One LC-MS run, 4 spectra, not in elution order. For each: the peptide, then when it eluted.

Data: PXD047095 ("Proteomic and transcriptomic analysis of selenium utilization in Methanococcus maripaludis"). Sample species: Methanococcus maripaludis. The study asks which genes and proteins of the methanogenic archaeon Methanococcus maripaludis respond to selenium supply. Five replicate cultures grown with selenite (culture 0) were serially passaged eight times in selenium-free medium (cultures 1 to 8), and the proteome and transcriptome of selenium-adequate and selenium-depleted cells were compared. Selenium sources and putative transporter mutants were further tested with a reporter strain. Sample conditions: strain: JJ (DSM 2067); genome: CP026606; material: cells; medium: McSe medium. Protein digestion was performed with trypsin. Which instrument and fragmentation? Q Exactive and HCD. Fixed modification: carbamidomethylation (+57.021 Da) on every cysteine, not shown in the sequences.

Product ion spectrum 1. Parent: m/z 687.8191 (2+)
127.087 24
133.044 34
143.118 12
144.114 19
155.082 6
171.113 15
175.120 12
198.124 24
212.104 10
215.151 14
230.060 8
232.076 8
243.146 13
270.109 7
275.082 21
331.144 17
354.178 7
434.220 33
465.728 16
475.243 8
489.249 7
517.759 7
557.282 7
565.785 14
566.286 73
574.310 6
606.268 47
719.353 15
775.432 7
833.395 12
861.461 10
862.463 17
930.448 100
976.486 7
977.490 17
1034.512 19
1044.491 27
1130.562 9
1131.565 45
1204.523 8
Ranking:
#1 VACNPNIGN[Deamidated]GMAR (98%)
Fragment ions: 133.044 is Imm-C(cam) | 143.118 is a2 | 171.113 is b2 | 175.120 is y1 | 212.104 is internal-NP | 232.076 is internal-AC | 275.082 is internal-CN | 331.144 is b3 | 434.220 is y4 | 465.728 is y9++ | 606.268 is y6 | 719.353 is y7 | 833.395 is y8 | 930.448 is y9 | 1044.491 is y10 | 1204.523 is y11
Retention time: 36.7 min

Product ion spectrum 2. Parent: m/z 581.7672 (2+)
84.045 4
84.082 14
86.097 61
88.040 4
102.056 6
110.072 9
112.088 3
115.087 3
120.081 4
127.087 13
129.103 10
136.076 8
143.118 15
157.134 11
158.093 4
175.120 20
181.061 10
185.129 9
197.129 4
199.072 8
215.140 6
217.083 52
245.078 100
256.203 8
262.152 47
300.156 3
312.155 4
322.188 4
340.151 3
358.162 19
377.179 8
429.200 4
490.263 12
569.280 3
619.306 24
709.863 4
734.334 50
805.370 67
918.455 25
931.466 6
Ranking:
#1 DELADELDSR (99%)
Fragment ions: 84.045 is Imm-E-H2O | 86.097 is Imm-L/I | 88.040 is a1 | 102.056 is Imm-E | 112.088 is Imm-R-NH3 | 157.134 is internal-LA-CO | 158.093 is y1-NH3 | 175.120 is y1 | 185.129 is internal-LA | 217.083 is a2 | 245.078 is b2 | 262.152 is y2 | 300.156 is internal-LAD | 340.151 is b3-H2O | 358.162 is b3 | 377.179 is y3 | 429.200 is b4 | 490.263 is y4 | 619.306 is y5 | 734.334 is y6 | 805.370 is y7 | 918.455 is y8
Retention time: 47.3 min

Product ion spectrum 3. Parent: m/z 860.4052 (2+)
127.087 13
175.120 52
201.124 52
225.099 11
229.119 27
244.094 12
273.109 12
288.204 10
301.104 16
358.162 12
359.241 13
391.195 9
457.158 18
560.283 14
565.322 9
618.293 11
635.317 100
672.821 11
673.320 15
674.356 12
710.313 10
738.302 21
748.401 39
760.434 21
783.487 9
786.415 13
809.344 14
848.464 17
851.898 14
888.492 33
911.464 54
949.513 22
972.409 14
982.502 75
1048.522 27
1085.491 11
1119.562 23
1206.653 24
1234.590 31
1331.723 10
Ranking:
#1 DIEQN[Deamidated]HAYLPFSER (98%)
Fragment ions: 175.120 is y1 | 201.124 is a2 | 229.119 is b2 | 244.094 is internal-QN[Deamidated] | 358.162 is b3 | 391.195 is y3 | 560.283 is y9++ | 618.293 is y5-NH3 | 635.317 is y5 | 672.821 is y11-H2O++ | 673.320 is y11-NH3++ | 710.313 is a6 | 738.302 is b6 | 748.401 is y6 | 809.344 is b7 | 851.898 is precursor-NH3++ | 911.464 is y7 | 972.409 is b8 | 982.502 is y8 | 1085.491 is b9 | 1119.562 is y9 | 1234.590 is y10
Retention time: 60.9 min

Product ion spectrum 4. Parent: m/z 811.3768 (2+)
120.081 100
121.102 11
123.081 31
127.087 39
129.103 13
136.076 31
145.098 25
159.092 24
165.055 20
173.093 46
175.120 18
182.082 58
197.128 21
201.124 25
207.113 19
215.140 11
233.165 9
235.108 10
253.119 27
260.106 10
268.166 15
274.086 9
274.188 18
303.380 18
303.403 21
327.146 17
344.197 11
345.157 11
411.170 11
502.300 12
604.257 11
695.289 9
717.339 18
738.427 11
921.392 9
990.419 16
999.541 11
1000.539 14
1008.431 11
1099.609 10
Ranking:
#1 WSAMQIGM[Oxidation]SFITAY (99%)
Fragment ions: 120.081 is Imm-F | 136.076 is Imm-Y | 145.098 is internal-TA-CO | 159.092 is Imm-W | 173.093 is internal-TA | 182.082 is y1 | 197.128 is internal-IT-H2O | 215.140 is internal-IT | 235.108 is y2-H2O | 253.119 is y2 | 260.106 is internal-MQ | 327.146 is b3-H2O | 345.157 is b3 | 604.257 is b5 | 717.339 is b6 | 921.392 is b8 | 990.419 is b9-H2O | 1008.431 is b9
Retention time: 108.2 min